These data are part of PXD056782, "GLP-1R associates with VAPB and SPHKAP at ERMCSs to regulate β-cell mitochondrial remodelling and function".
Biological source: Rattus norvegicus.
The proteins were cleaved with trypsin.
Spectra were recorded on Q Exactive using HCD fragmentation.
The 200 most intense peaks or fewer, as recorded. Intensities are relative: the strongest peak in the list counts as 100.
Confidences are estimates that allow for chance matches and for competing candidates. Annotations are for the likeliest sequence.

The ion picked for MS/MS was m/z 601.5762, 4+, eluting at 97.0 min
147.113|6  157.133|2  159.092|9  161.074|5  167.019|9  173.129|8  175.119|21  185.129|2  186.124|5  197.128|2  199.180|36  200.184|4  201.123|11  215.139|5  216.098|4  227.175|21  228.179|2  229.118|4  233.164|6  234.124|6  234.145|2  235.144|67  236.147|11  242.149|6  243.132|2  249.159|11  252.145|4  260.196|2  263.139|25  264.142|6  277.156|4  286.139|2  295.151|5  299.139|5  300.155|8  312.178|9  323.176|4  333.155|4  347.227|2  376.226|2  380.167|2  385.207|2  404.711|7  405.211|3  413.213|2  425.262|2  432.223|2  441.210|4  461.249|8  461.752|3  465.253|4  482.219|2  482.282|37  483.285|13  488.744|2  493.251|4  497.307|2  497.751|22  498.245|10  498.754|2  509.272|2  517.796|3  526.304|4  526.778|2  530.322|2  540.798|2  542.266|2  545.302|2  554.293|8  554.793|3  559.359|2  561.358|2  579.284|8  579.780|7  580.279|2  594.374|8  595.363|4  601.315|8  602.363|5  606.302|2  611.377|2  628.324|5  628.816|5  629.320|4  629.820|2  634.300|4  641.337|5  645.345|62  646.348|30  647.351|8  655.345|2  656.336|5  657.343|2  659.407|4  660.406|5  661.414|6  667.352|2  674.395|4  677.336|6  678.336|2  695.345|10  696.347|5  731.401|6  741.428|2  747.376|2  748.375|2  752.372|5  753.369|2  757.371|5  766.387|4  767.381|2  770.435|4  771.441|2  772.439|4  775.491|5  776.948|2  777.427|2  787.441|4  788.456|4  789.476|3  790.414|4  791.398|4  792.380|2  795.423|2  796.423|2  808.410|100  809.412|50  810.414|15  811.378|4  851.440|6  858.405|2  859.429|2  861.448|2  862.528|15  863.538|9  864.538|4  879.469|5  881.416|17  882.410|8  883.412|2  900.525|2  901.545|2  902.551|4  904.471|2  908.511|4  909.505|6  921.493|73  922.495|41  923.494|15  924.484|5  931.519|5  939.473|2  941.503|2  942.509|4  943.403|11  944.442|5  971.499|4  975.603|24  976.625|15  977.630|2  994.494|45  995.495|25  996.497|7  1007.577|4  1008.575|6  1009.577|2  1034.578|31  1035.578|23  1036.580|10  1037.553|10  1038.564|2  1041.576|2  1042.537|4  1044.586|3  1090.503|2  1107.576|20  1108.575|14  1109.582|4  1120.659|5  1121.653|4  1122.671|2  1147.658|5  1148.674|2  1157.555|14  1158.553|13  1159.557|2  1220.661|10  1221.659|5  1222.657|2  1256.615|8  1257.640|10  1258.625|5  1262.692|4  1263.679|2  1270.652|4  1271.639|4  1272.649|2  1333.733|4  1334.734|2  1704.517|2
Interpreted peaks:
* 175.119 = y1+ +R
* 312.178 = y2+ +H
* 425.262 = y3+ +L
* 482.282 = y4+ +G
* 645.345 = y5+ +Y
* 323.176 = y5++
* 808.410 = y6+ +Y
* 404.711 = y6++
* 921.493 = y7+ +L
* 461.249 = y7++
* 1034.578 = y8+ +L
* 517.796 = y8++
* 1147.658 = y9+ +I
* 1262.692 = y10+ +D
* 1333.733 = y11+ +A
* 263.139 = b2+ +VY
* 376.226 = b3+ +L
* 641.337 = b6+ +AGH
* 1256.615 = b12+
* 628.816 = b12++
* 295.151 = y2-NH3+
* 465.253 = y4-NH3+
* 628.324 = y5-NH3+
* 904.471 = y7-NH3+
* 509.272 = y8-NH3++
* 941.503 = y16-H2O++
* 939.473 = b9-H2O+
* 526.778 = b10-H2O++
* 1037.553 = b19-H2O++
* 235.144 = a2+
* 157.133 = LA-CO internal
* 185.129 = LA internal
* 197.128 = TL-H2O internal
* 201.123 = DI-CO internal
* 215.139 = TL internal
* 216.098 = NT internal
* 229.118 = DI internal
* 242.149 = LAG internal
* 249.159 = YL-CO internal
* 277.156 = YL internal
* 300.155 = LAD internal
* 380.167 = AGHN internal
* 405.211 = YLAG internal
* 236.147 = a2+ isotope
* 264.142 = b2+ isotope
* 461.752 = y7++ isotope
* 483.285 = y4+ isotope
* 629.320 = b12++ isotope
* 629.820 = b12++ 2nd isotope
* 646.348 = y5+ isotope
* 647.351 = y5+ 2nd isotope
* 809.412 = y6+ isotope
* 810.414 = y6+ 2nd isotope
* 922.495 = y7+ isotope
* 923.494 = y7+ 2nd isotope
* 1035.578 = y8+ isotope
* 1036.580 = y8+ 2nd isotope
* 1334.734 = y11+ isotope
Possible sequences:
- VYLAGHNTTLADILLYYGLHR, probability 0.99
Mods: none | Theoretical neutral mass: 2402.2747 Da | Precursor mass error: +0.4 ppm | Share of listed intensity explained: 51% | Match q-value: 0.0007 | Protein match: Eukaryotic translation elongation factor 1 epsilon 1 (Eef1e1, A0A8I6A4G8) | Protein positions: 106-126 | Observed mass: 2402.276 Da
Looks chimeric with: LLLSTLTLLSK [z=2] - y1+ 147.113, b2+ 227.175, y2+ 234.145, y3+ 347.227, y5+ 561.358, y7+ 775.491, y8+ 862.528, y9+ 975.603